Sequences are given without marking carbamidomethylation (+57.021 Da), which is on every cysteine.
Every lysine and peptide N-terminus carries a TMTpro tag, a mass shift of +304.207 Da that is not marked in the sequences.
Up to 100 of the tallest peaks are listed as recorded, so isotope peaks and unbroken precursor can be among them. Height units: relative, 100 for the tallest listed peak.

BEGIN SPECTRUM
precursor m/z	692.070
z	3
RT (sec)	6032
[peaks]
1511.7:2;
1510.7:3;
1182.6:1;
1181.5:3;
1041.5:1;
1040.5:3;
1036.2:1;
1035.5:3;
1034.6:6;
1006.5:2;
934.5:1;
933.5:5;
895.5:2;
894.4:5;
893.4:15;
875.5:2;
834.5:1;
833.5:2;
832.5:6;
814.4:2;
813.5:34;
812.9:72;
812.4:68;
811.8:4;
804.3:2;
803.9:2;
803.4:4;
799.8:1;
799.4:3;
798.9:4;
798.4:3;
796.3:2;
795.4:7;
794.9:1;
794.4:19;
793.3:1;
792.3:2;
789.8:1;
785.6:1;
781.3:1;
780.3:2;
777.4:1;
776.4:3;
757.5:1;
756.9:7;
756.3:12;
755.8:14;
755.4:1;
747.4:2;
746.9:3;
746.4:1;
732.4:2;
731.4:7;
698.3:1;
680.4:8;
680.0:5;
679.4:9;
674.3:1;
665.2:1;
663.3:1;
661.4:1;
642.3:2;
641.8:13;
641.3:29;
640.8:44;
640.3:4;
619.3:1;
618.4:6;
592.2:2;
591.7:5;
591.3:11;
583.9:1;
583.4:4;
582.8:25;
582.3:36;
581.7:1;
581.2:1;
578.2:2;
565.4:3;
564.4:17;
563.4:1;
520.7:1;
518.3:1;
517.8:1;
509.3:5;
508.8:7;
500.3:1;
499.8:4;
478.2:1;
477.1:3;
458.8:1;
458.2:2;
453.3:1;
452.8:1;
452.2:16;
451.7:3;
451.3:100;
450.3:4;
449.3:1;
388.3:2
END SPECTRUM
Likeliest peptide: DVVLTTTFVDDIK (0.99)
Monoisotopic mass: 2073.1855 Da
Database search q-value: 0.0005
Taxon: Macaca mulatta
Measured neutral mass: 2073.188 Da
Peak annotations: 451.3 y1, 458.2 b6-H2O(2+), 508.8 b7-H2O(2+), 564.4 y2, 565.4 y2 13C, 582.3 b8-H2O(2+), 591.3 b8(2+), 618.4 b3, 619.3 b3 13C, 640.8 b9(2+), 679.4 y3, 731.4 b4, 732.4 b4 13C, 746.9 b11-H2O(2+), 755.8 b11(2+), 776.4 y4-H2O, 777.4 y4-H2O 13C, 794.4 y4, 803.4 b12-H2O(2+), 812.9 b12(2+), 832.5 b5, 833.5 b5 13C, 893.4 y5, 894.4 y5 13C, 933.5 b6, 934.5 b6 13C, 1034.6 b7, 1035.5 b7 13C, 1040.5 y6, 1041.5 y6 13C, 1181.5 b8, 1182.6 b8 13C, 1510.7 b11, 1511.7 b11 13C

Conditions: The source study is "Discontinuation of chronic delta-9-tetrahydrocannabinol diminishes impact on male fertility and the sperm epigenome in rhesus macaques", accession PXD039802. Sample: Macaca mulatta. Protease for the digest: trypsin. Instrument for these spectra: Orbitrap Fusion. Low-resolution MS/MS; allow 0.5 m/z on fragment masses.